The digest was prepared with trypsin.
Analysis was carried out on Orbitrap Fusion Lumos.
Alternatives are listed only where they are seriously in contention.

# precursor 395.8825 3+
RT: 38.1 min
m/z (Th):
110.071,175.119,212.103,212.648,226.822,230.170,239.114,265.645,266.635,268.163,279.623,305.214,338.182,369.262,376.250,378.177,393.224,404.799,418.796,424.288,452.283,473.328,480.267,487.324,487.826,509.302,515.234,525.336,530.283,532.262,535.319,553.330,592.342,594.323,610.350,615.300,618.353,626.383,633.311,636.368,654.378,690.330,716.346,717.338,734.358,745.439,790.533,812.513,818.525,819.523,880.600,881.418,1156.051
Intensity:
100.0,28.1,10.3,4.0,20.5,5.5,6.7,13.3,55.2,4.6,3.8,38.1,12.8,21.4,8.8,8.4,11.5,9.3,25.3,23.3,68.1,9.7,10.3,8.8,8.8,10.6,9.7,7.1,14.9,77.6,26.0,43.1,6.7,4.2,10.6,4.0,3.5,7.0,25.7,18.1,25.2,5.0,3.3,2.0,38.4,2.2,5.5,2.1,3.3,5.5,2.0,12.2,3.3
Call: [+304.2071]-FTTHGYR (almost certain, 99%)
Theoretical neutral mass: 1184.6263 Da | Precursor mass error: -0.5 ppm | Share of listed intensity explained: 70% | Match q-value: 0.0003 | Neutral mass: 1184.626 Da
Marked peaks: [(110.071, "immonium H"), (175.119, "y1"), (239.114, "internal-TH"), (266.635, "y4²⁺"), (305.214, "cleaved tag"), (338.182, "y2"), (378.177, "y3-NH3"), (424.288, "a1"), (452.283, "b1"), (515.234, "y4-NH3"), (525.336, "a2"), (532.262, "y4"), (535.319, "b2-H2O"), (553.330, "b2"), (615.300, "y5-H2O"), (626.383, "a3"), (633.311, "y5"), (636.368, "b3-H2O"), (654.378, "b3"), (716.346, "y6-H2O"), (717.338, "y6-NH3"), (734.358, "y6")]